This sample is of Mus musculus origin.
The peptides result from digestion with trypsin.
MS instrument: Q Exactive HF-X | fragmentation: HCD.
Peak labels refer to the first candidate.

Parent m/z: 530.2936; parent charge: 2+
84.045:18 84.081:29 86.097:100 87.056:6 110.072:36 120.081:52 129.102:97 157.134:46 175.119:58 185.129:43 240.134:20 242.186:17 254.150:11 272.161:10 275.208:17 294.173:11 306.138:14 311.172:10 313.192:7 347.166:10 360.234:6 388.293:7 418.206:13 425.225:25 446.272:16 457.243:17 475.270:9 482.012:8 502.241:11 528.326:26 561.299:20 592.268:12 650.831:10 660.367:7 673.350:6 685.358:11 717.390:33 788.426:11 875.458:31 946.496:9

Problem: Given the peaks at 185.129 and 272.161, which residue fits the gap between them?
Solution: The spacing of 87.032 matches serine (S), whose residue mass is 87.032.

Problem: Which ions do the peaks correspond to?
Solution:
m/z 175.12: y1
m/z 446.27: y4
m/z 561.30: y5
m/z 660.37: y6
m/z 717.39: y7
m/z 788.43: y8
m/z 875.46: y9
m/z 946.50: y10
m/z 185.13: b2
m/z 272.16: b3
m/z 254.15: b3-H2O
m/z 157.13: a2
m/z 86.10: immonium L/I

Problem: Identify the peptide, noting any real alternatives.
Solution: LASAGVDTAVR
Confidence: confident, 99%

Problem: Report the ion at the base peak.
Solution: You are looking at immonium L/I at m/z 86.097, which corresponds to the immonium ion of leucine or isoleucine.

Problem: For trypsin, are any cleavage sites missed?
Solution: None present.

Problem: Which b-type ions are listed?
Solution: b2 and b3.

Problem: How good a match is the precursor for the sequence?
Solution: Since the calculated m/z is 530.2933, the error works out to +0.6 ppm.